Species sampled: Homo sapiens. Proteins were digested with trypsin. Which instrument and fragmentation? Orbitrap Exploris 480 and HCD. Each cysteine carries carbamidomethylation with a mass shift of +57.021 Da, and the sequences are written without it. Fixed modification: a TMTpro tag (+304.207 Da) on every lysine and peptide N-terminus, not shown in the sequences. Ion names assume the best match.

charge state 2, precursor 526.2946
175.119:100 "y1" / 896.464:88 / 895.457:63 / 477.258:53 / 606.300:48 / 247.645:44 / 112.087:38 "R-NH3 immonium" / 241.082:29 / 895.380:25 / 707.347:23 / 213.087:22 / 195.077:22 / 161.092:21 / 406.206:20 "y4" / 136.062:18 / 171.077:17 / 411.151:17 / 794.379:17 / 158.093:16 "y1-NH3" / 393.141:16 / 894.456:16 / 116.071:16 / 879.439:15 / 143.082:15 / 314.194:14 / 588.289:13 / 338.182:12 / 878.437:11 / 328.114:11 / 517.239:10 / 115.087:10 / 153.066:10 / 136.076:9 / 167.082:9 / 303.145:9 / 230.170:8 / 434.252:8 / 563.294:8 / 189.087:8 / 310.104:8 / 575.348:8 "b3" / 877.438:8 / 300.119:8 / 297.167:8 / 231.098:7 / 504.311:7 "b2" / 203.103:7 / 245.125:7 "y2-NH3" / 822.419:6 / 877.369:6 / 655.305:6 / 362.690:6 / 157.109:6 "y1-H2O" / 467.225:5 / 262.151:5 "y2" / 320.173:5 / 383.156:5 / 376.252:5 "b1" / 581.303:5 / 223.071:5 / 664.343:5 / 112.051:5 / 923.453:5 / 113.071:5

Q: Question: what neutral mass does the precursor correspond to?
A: 1050.575 Da = 2 × (m/z − 1.00728).

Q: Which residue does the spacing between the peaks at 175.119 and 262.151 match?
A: Observed 87.032, residue mass 87.032, matched to serine (S).

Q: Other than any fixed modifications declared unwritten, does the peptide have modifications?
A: No, none.

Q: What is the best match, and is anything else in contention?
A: AQAAGSSR
Certainty: near certain, 99%

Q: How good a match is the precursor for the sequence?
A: The calculated m/z comes out at 526.2944, for an error of +0.4 ppm.

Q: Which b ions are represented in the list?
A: b1, b2 and b3.

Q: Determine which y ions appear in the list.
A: y1, y2 and y4.

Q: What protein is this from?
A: A disintegrin and metalloproteinase with thrombospondin motifs 19 (ADAMTS19, Q8TE59), residues 80 to 87.